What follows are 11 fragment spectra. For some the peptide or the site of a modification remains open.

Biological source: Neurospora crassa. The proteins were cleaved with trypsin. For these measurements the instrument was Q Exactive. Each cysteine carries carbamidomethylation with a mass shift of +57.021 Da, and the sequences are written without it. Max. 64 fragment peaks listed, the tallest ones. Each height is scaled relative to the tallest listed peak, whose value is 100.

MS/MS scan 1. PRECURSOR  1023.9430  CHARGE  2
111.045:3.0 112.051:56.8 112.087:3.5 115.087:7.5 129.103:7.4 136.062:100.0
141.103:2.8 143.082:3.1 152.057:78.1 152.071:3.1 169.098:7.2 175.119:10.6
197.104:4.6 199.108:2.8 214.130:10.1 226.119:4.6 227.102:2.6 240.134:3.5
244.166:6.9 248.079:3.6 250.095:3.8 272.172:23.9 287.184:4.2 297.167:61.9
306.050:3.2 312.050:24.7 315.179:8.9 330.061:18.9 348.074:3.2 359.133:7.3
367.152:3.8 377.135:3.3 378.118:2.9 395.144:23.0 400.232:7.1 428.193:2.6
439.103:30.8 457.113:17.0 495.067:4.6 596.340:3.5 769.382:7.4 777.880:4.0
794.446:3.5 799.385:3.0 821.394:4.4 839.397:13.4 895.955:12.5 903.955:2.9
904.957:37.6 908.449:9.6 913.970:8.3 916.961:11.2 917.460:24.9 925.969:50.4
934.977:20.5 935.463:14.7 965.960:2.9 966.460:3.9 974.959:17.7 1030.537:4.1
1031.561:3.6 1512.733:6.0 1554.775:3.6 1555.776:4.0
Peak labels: imm. R-NH3 = 112.087, y1 = 175.119, b2-NH3 = 197.104, b2 = 214.130, internal-PGA = 226.119, y2 = 272.172, b3-H3PO4 = 297.167, a3 = 367.152, b3-H2O = 377.135, b3-NH3 = 378.118, b3 = 395.144, y15-H3PO4++ = 777.880, b9-H3PO4 = 821.394, precursor-H3PO4++ = 974.959, y9-H3PO4 = 1030.537, y15-H3PO4 = 1554.775, y15-H3PO4 isotope = 1555.776
Call: GRT[+79.9663]PPGASDSYVPSRS[+79.9663]PR, 0.75; alternatively GRT[+79.9663]PPGASDSYVPS[+79.9663]RSPR, 0.10
Too few site-determining ions to place the modification firmly.
Species: Neurospora crassa; Precursor neutral mass: 2045.871 Da

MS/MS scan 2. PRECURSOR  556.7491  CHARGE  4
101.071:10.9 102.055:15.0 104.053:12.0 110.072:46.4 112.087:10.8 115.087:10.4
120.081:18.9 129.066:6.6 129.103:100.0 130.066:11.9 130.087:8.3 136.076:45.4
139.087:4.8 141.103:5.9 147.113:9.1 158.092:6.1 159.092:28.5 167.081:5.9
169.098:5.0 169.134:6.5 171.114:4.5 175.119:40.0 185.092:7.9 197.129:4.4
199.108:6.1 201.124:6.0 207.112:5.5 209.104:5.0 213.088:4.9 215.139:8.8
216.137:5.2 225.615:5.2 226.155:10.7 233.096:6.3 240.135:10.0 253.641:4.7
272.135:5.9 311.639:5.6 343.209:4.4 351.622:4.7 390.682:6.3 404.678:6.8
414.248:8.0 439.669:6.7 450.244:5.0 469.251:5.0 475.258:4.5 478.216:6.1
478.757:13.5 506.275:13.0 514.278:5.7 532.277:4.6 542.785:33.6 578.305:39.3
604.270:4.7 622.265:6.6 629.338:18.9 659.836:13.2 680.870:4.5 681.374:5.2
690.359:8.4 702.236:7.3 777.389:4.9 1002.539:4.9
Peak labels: internal-AG-CO = 101.071, imm. H = 110.072, imm. R-NH3 = 112.087, internal-AG = 129.066, imm. Y = 136.076, y1-NH3 = 158.092, imm. W = 159.092, internal-PS-H2O = 167.081, y1 = 175.119, internal-PS = 185.092, b2 = 272.135, b6-H3PO4++ = 311.639, b6-H2O++ = 351.622, b7-H3PO4++ = 404.678, y10++ = 450.244, b4-H3PO4 = 478.216, y11++ = 478.757, y12++ = 514.278, y6 = 532.277, y13++ = 542.785, y14++ = 578.305, b6-H3PO4 = 622.265, y7 = 629.338, y15++ = 659.836, b6-H2O = 702.236
Call: RDS[+79.9663]HGSWYAGAGGGRPSGAAAR, 0.80; alternatively RDSHGS[+79.9663]WYAGAGGGRPSGAAAR, 0.20
Too few site-determining ions to place the modification firmly.
Species: Neurospora crassa; Precursor neutral mass: 2222.967 Da

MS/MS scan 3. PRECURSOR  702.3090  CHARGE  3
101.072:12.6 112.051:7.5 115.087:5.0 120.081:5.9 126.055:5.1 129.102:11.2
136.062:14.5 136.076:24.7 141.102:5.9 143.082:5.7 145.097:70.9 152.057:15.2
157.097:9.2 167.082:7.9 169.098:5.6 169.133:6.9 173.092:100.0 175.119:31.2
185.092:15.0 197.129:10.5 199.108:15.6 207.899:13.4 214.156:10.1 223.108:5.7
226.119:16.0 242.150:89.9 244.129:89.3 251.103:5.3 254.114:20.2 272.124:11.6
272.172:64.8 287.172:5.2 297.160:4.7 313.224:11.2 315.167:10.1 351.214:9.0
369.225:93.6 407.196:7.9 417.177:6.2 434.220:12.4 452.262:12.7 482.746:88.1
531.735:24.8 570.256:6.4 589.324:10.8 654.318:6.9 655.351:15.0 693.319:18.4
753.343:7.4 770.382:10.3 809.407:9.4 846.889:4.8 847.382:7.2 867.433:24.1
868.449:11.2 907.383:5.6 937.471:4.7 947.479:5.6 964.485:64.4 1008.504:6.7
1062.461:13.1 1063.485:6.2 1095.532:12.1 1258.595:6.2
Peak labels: imm. Q = 101.072, internal-AA-CO = 115.087, imm. Y = 136.076, internal-AP-CO = 141.102, internal-AA = 143.082, a2 = 145.097, internal-PS-CO = 157.097, internal-PS-H2O = 167.082, internal-AP = 169.098, b2 = 173.092, y1 = 175.119, internal-PS = 185.092, internal-SY-CO = 223.108, b3-H2O = 226.119, b3 = 244.129, internal-SY = 251.103, internal-PSS-H2O = 254.114, internal-PSS = 272.124, y2 = 272.172, a4 = 287.172, b4 = 315.167, y3-H2O = 351.214, y3 = 369.225, y4-H3PO4 = 452.262, y5-H3PO4 = 589.324, y7-H3PO4 = 809.407, y15-H3PO4++ = 846.889, y7 = 907.383, y8-H3PO4 = 937.471, y9-H3PO4 = 1008.504, y10-H3PO4 = 1095.532, y11-H3PO4 = 1258.595
Call: TAAAPSSYYSAQGYHT[+79.9663]PPR, 0.99
Molecular formula: C90H130N25O32P; Mass error: +0.0 ppm; Bond coverage: 7 of 18; Species: Neurospora crassa; Precursor neutral mass: 2103.905 Da

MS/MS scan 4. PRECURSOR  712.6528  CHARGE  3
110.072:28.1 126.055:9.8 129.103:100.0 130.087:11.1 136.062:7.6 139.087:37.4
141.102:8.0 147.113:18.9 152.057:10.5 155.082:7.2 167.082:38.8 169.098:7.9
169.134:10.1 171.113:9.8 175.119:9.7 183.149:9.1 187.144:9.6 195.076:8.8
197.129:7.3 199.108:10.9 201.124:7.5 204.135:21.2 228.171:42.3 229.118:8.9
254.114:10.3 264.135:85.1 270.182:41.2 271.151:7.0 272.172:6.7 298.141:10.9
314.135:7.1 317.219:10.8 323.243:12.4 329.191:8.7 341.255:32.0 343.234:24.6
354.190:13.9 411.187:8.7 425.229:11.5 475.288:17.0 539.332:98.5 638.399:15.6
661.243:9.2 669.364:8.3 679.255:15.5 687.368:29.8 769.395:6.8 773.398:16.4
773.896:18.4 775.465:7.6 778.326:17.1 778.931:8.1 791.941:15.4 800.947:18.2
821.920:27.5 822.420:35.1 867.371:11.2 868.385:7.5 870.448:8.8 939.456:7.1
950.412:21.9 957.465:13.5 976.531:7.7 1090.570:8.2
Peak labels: y1-H2O = 129.103, y1-NH3 = 130.087, y1 = 147.113, y4-NH3++ = 201.124, y2 = 204.135, b2 = 271.151, y3 = 317.219, b3-H3PO4 = 354.190, b4-H3PO4 = 425.229, y5 = 475.288, y7-H2O = 669.364, b6-H2O = 679.255, y7 = 687.368, b8-H3PO4 = 769.395, b7-H2O = 778.326, b8 = 867.371, b9-H3PO4 = 870.448, b9-H2O = 950.412, y10-H3PO4 = 957.465
Call: RNT[+79.9663]ASSVATLS[+79.9663]SNPDGTLGK, 0.60; alternatively RNTAS[+79.9663]SVATLS[+79.9663]SNPDGTLGK, 0.15; alternatively RNT[+79.9663]ASSVAT[+79.9663]LSSNPDGTLGK, 0.05; alternatively RNTASS[+79.9663]VATLS[+79.9663]SNPDGTLGK, 0.05
Too few site-determining ions to place the modification firmly.
Species: Neurospora crassa; Precursor neutral mass: 2134.937 Da

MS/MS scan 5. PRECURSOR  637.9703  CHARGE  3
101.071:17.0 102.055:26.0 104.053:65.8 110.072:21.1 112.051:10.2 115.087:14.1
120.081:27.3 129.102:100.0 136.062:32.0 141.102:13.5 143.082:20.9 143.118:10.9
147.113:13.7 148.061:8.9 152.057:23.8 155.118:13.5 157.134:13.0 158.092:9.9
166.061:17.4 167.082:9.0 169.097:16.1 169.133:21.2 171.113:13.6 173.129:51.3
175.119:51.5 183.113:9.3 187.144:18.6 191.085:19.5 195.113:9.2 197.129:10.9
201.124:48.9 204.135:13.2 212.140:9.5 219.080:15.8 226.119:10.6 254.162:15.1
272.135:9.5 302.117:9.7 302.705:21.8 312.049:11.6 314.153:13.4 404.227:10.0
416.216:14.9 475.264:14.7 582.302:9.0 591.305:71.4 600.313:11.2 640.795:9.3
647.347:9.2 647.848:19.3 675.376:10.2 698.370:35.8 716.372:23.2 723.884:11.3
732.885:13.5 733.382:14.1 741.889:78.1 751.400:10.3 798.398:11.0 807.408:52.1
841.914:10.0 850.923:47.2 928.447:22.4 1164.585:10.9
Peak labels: imm. M = 104.053, y1-NH3 = 158.092, a2 = 173.129, y1 = 175.119, b2-H2O = 183.113, internal-SM-CO = 191.085, b2 = 201.124, internal-SM = 219.080, internal-PR = 254.162, y2-NH3 = 272.135, b3-H2O = 314.153, y11-H3PO4++ = 591.305, y6 = 647.347, y12-H3PO4++ = 647.848, y13-H3PO4++ = 698.370, y7-H3PO4 = 716.372, y14-H3PO4++ = 741.889, y15-H3PO4++ = 807.408, y16-H3PO4++ = 850.923, y9-H3PO4 = 928.447
Call: LSMSTIPRPDS[+79.9663]SASLNR, 0.90; alternatively LSMSTIPRPDSS[+79.9663]ASLNR, 0.05
Too few site-determining ions to place the modification firmly.
Molecular formula: C75H131N24O30PS; Mass error: -1.6 ppm; Bond coverage: 3 of 16; Species: Neurospora crassa; Precursor neutral mass: 1910.889 Da

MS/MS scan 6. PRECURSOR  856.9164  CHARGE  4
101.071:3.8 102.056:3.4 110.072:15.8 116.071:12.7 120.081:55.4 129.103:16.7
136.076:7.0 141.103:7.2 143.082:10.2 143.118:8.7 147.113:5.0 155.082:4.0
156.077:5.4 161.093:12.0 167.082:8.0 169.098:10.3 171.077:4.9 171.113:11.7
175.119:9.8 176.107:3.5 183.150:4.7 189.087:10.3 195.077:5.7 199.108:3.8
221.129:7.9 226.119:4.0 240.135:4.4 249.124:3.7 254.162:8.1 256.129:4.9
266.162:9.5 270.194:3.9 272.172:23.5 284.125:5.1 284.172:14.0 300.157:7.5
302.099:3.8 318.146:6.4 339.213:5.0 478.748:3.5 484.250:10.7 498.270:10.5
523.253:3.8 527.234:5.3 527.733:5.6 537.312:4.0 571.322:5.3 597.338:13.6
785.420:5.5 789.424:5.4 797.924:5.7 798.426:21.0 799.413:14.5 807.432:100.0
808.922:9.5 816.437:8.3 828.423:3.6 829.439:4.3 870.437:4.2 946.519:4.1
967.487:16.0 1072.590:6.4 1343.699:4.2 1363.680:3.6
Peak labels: imm. E = 102.056, imm. F = 120.081, a2 = 161.093, b2-H2O = 171.077, y1 = 175.119, b2 = 189.087, y2-H2O = 254.162, internal-PAS = 256.129, y2 = 272.172, internal-VEA = 300.157, internal-DDA = 302.099, b3-H2O = 318.146, y9++ = 484.250, y4 = 498.270, y5 = 597.338, y8 = 870.437, y9 = 967.487, y13-H3PO4 = 1343.699
Call: STFTDDAVVEALKS[+79.9663]PTKIPS[+79.9663]PLPASDVPEPR, 0.55; alternatively STFT[+79.9663]DDAVVEALKSPTKIPS[+79.9663]PLPASDVPEPR, 0.10; alternatively STFTDDAVVEALKSPT[+79.9663]KIPS[+79.9663]PLPASDVPEPR, 0.05; alternatively S[+79.9663]TFTDDAVVEALKSPTKIPS[+79.9663]PLPASDVPEPR, 0.05
Too few site-determining ions to place the modification firmly.
Precursor neutral mass: 3423.636 Da

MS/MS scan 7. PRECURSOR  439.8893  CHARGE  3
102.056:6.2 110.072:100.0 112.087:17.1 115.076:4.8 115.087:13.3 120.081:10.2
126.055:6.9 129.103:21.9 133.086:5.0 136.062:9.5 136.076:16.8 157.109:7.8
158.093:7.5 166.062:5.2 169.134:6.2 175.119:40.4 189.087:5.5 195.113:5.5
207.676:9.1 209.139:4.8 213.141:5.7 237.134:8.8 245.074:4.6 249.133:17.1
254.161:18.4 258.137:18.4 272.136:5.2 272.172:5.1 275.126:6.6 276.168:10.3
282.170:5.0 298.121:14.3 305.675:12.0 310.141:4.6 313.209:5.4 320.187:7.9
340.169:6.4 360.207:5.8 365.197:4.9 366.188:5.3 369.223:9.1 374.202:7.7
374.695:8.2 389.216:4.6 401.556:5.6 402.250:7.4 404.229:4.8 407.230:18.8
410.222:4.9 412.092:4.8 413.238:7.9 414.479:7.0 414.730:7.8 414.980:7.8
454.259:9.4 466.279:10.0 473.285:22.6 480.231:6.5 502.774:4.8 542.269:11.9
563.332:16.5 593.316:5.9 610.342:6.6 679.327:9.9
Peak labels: imm. H = 110.072, imm. R-NH3 = 112.087, b2++ = 157.109, y1-NH3 = 158.093, y1 = 175.119, b4-H3PO4++ = 249.133, y2-NH3 = 272.136, b4++ = 298.121, y5++ = 305.675, b2 = 313.209, b6-H3PO4++ = 374.202, y3 = 402.250, precursor-H3PO4+++ = 407.230, y4 = 473.285, y5-NH3 = 593.316, y5 = 610.342
Call: RRS[+79.9663]DLHALNR, 0.99
Molecular formula: C50H89N22O18P; Mass error: -0.2 ppm; Bond coverage: 6 of 9; Species: Neurospora crassa; Precursor neutral mass: 1316.646 Da

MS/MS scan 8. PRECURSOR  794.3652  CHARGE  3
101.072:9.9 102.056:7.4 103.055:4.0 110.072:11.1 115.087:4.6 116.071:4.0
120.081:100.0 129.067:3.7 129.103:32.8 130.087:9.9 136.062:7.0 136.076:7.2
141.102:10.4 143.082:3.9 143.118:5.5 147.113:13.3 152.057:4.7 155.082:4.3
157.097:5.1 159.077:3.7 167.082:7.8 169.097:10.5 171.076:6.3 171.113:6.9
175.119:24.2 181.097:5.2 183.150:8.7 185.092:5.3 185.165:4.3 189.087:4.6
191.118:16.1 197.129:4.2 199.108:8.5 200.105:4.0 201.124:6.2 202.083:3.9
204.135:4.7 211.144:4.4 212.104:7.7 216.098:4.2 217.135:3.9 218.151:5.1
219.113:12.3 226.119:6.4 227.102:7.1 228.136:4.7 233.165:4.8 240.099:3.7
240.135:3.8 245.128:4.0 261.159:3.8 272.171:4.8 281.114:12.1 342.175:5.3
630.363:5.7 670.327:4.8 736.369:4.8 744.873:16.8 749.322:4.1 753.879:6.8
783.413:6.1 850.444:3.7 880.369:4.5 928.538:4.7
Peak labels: imm. Q = 101.072, imm. F = 120.081, y1-H2O = 129.103, y1-NH3 = 130.087, y1 = 147.113, a2 = 191.118, y2 = 204.135, b2 = 219.113, b6-H3PO4 = 630.363, y8 = 749.322, y9 = 880.369
Call: AFIS[+79.9663]TKPSFSNLQMDANGGMGK, 0.25; alternatively AFISTKPSFS[+79.9663]NLQMDANGGMGK, 0.25; alternatively AFIST[+79.9663]KPSFSNLQMDANGGMGK, 0.20; alternatively AFISTKPS[+79.9663]FSNLQMDANGGMGK, 0.15
Too few site-determining ions to place the modification firmly.
Species: Neurospora crassa; Precursor neutral mass: 2380.074 Da

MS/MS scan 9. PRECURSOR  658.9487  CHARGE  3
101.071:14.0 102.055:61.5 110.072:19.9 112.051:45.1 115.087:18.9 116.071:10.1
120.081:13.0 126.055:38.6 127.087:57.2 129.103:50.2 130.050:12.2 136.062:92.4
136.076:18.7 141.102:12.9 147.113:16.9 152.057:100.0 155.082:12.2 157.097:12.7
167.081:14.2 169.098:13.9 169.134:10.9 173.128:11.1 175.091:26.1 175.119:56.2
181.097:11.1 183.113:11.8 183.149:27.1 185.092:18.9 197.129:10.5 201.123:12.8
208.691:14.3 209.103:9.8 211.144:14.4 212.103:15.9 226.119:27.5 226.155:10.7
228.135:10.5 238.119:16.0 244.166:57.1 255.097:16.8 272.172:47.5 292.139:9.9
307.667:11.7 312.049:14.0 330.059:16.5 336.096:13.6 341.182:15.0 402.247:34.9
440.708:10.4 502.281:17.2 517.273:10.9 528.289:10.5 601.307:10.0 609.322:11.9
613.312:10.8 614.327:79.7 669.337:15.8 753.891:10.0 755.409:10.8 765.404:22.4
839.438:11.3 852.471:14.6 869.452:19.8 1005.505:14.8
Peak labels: imm. Q = 101.071, imm. E = 102.055, imm. H = 110.072, a1 = 116.071, y1 = 175.119, b2-H2O = 255.097, y5++ = 307.667, y3 = 402.247, y4 = 517.273, y5 = 614.327, y7 = 839.438, y9-H3PO4 = 1005.505
Call: [+42.0106]-TEPIAHT[+79.9663]PS[+79.9663]PQPDLNR, 0.85
Molecular formula: C78H125N23O33P2; Mass error: -2.2 ppm; Bond coverage: 5 of 15; Species: Neurospora crassa; Precursor neutral mass: 1973.824 Da

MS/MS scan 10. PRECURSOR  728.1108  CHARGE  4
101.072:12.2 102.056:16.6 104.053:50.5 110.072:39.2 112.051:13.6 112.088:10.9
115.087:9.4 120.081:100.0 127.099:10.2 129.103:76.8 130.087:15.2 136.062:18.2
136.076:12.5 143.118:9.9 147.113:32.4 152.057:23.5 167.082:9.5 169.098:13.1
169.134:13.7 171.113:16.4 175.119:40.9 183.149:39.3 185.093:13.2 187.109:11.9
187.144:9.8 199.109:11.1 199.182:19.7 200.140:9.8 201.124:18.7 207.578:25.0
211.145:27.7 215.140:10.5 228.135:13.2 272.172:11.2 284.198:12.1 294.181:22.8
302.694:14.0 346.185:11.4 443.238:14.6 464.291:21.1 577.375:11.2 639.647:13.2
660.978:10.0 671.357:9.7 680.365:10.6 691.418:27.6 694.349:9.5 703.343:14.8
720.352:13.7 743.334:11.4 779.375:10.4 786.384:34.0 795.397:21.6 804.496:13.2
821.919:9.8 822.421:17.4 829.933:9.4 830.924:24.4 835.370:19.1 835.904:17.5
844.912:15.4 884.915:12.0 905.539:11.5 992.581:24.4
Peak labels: imm. M = 104.053, imm. R-NH3 = 112.088, imm. F = 120.081, y1-H2O = 129.103, y1-NH3 = 130.087, y1 = 147.113, internal-LGL = 284.198, y2 = 294.181, y4 = 464.291, y5 = 577.375, y6 = 691.418, b14-H3PO4++ = 703.343, b14-H2O++ = 743.334, b16-H3PO4++ = 795.397, y7 = 804.496, b16-H2O++ = 835.370, b17-H3PO4++ = 844.912, b17-H2O++ = 884.915, y8 = 905.539, y9 = 992.581
Call: DDGPVRPS[+79.9663]SRGPTTPSVMSTLNLGLFK, 0.35; alternatively DDGPVRPSS[+79.9663]RGPTTPSVMSTLNLGLFK, 0.35; alternatively DDGPVRPSSRGPTT[+79.9663]PSVMSTLNLGLFK, 0.15
Too few site-determining ions to place the modification firmly.
Species: Neurospora crassa; Precursor neutral mass: 2908.414 Da

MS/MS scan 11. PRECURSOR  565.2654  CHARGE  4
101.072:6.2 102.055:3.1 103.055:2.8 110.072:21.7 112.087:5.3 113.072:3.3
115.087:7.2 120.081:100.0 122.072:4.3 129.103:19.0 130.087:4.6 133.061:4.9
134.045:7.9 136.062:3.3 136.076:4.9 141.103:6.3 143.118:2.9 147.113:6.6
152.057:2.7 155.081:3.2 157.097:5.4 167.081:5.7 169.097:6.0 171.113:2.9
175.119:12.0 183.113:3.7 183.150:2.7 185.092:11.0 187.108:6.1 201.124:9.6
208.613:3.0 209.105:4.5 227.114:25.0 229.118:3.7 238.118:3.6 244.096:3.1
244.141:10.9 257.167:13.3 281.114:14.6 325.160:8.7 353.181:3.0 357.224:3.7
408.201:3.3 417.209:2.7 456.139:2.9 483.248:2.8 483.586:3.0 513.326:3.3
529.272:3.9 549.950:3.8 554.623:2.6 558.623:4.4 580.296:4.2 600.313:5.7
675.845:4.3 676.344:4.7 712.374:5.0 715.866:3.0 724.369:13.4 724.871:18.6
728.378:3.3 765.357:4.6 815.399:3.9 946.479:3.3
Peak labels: imm. H = 110.072, imm. R-NH3 = 112.087, y1 = 175.119, a2 = 201.124, b2 = 229.118, y6-H3PO4++ = 325.160, y8-H3PO4++ = 417.209, y4 = 483.248, y5 = 580.296, b7 = 765.357
Call: LDLDGHNLPPSPAPSS[+79.9663]PHNGR, 0.80; alternatively LDLDGHNLPPSPAPS[+79.9663]SPHNGR, 0.05
Too few site-determining ions to place the modification firmly.
Species: Neurospora crassa; Precursor neutral mass: 2257.032 Da